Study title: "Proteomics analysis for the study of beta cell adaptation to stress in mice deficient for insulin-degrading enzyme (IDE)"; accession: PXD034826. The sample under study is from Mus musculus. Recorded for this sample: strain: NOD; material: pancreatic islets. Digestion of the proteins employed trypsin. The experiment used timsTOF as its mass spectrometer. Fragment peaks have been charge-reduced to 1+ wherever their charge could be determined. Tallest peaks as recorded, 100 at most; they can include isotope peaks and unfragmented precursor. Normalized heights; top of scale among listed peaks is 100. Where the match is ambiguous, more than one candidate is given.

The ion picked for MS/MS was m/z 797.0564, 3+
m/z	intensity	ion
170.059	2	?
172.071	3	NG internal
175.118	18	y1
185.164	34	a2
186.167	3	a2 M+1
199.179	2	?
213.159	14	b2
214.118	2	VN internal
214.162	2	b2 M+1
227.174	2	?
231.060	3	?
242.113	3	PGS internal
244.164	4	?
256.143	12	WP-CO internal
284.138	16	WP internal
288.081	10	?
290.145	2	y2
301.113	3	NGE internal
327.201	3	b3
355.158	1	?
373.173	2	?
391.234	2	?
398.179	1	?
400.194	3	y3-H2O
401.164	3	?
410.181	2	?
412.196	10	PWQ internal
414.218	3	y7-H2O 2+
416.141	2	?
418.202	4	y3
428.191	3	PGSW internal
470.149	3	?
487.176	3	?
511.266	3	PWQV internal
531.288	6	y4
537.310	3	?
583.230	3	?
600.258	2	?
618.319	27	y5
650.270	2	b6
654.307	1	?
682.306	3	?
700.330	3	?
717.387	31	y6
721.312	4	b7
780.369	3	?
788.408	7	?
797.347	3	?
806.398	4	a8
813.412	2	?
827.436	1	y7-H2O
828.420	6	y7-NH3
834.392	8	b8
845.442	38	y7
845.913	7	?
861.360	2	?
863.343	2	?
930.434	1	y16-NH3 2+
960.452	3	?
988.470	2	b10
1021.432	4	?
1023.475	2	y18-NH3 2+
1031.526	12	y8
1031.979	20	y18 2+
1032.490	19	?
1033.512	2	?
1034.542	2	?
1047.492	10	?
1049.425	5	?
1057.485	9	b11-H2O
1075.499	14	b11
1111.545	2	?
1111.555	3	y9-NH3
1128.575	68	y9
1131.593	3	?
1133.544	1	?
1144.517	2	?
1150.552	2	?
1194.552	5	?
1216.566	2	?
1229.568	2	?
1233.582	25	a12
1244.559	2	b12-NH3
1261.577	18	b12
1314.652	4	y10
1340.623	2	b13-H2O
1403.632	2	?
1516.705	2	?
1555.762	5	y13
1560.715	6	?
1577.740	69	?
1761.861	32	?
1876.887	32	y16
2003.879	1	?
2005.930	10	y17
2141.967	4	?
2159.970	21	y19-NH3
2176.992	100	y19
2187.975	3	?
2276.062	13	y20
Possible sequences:
1. IVNGEDAIPGSWPWQVSLQDR plus a sodium ion in place of a proton (+21.982 Da), site not determined, probability 90%
Taxon: Mus musculus